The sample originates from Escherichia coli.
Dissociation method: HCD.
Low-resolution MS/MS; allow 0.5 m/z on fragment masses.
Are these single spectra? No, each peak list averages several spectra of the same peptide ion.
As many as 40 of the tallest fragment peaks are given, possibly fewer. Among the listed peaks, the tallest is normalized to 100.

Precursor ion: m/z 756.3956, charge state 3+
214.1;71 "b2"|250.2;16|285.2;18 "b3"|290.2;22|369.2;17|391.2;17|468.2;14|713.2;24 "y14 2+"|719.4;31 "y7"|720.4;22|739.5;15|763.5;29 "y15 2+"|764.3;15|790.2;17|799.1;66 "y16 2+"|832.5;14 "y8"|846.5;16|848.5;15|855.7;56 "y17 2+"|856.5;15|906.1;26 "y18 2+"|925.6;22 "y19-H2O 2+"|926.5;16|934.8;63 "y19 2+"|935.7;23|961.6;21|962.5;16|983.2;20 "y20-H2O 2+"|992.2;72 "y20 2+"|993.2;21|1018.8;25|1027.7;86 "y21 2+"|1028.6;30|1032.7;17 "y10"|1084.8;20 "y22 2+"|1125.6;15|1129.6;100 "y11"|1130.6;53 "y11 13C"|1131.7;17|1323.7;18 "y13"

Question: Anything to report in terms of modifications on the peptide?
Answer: Yes, it is modified: a heavy SILAC label on L20.

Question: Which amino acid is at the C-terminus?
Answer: The residue is lysine (K).

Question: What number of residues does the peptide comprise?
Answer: The peptide has 23 residues.

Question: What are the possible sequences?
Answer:
1) VNADGTLATTGHPEALGSAL[Label:13C(6)]THK, probability 99%